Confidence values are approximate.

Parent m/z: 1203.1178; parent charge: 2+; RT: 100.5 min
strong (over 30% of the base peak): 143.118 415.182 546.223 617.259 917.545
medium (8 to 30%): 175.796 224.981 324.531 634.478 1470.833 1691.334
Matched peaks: y(8) at 917.545 | b(3) at 415.182 | b(4) at 546.223 | b(5) at 617.259 | a(1) at 143.118
Shortlist:
1) [+57.0215]-IEDMAMLTFLHEPAVLYNLK (confidence 40%)
2) none of these (confidence 60%)
Observed mass: 2404.221 Da

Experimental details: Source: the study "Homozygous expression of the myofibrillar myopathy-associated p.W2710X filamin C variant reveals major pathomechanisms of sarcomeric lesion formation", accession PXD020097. This sample is of Mus musculus origin. The sample: material: soleus muscle fiber sarcoplasm, laser-microdissected; extract: tryptic digest. Peptides were produced with trypsin as the protease. Data acquired on Q Exactive.